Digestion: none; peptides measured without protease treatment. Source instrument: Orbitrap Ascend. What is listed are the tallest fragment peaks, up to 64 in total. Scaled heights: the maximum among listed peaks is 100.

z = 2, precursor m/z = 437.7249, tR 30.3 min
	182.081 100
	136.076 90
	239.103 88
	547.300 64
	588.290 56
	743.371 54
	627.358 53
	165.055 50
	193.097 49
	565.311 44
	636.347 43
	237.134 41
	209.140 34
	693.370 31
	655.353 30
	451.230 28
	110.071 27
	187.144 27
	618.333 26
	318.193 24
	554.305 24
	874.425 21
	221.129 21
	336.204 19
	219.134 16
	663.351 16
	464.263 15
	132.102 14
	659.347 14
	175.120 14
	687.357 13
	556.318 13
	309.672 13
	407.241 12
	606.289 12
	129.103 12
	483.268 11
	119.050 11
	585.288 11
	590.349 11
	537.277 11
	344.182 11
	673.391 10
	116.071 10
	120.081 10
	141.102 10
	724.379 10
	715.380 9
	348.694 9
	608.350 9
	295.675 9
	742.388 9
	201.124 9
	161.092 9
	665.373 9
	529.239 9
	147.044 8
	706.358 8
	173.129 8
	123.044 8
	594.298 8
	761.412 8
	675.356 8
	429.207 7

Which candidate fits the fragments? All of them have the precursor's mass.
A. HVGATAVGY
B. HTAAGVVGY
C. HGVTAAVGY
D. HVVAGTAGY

Choose D, HVVAGTAGY.

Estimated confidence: very high, 99%
Fragment annotation: 182.081 (y1+), 136.076 (imm(Y)), 239.103 (y2+), 547.300 (b6-H2O+), 565.311 (b6+), 636.347 (b7+), 237.134 (b2+), 209.140 (a2+), 693.370 (b8+), 110.071 (imm(H)), 618.333 (b7-H2O+), 318.193 (b3-H2O+), 336.204 (b3+), 464.263 (b5+), 309.672 (b7-H2O++), 407.241 (b4+), 608.350 (a7+), 665.373 (a8+), 675.356 (b8-H2O+), 429.207 (p-NH3++)